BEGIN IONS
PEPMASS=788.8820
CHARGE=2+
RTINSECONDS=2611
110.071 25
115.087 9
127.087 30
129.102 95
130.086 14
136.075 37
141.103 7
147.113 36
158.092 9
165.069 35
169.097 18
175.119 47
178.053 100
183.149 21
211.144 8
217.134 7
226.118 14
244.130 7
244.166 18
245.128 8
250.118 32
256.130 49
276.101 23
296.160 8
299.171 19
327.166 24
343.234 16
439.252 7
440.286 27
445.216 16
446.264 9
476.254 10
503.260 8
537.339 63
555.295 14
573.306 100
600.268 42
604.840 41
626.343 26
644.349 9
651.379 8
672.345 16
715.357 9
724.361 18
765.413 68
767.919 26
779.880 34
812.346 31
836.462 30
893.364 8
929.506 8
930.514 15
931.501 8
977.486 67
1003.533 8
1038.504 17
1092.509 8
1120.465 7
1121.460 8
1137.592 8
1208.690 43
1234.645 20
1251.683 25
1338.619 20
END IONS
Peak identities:
m/z 765.413: y6
m/z 977.486: y8
m/z 175.119: y1
m/z 600.268: b5
m/z 779.880: parent-H2O++
m/z 812.346: b7
m/z 724.361: y12++
m/z 158.092: y1-NH3
m/z 715.357: y12-H2O++
m/z 1092.509: y9
Peptide matches: {"EAQRDPDFC[Carbamidomethyl]IVAR": 0.90}
Modifications: carbamidomethylation on C9 | Precursor mass error: +1.9 ppm | Share of listed intensity explained: 21% | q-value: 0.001 | Taxon: Dreissena polymorpha | Neutral mass: 1575.749 Da | Order not shown by the fragments: A2-R4, P6-D7, F8-A12

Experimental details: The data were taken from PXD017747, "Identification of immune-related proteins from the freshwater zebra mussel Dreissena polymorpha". The specimen is from Dreissena polymorpha. The protein sample was treated with trypsin for digestion. Spectra were acquired on Q Exactive HF.